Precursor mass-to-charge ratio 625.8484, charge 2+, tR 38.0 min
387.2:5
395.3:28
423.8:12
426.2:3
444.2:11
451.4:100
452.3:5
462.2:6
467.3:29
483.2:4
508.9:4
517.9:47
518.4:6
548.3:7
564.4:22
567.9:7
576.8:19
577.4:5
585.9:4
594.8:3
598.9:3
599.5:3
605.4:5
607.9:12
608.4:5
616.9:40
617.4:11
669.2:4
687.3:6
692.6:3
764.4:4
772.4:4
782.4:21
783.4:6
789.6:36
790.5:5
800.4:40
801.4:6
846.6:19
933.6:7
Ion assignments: 451.4 is y1 +K[TMTpro] | 564.4 is y2 +I | 692.6 is y3 +Q | 789.6 is y4 +P | 395.3 is y4^2 | 846.6 is y5 +G | 423.8 is y5^2 | 933.6 is y6 +S | 467.3 is y6^2 | 517.9 is y7^2 +T | 462.2 is b5 | 687.3 is b7 +PQ | 800.4 is b8 +I | 387.2 is b4-H2O | 444.2 is b5-H2O | 669.2 is b7-H2O | 782.4 is b8-H2O | 616.9 is prec-H2O^2 | 452.3 is y1+i | 790.5 is y4+i | 801.4 is b8+i
Best candidate: SETSGPQIK[TMTpro], 0.99
Share of listed intensity explained: 80%
Cleavages seen: 7 of 8
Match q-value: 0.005
Source protein: Nuclear migration protein nudC (NUDC, Q9Y266)
Organism: Homo sapiens
Residues whose order the peaks leave open: S1-E2

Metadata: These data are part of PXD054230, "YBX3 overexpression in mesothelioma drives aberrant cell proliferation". Taxon: Homo sapiens. Recorded for this sample: material: cultured cells; mixed conditions: mesothelioma patient-derived cell lines 7T, 8T, 13T and healthy primary control cells. Proteins were cut into peptides with trypsin. Instrument: Orbitrap Fusion Lumos (fragmentation by CID). Low-resolution MS/MS; allow 0.5 m/z on fragment masses.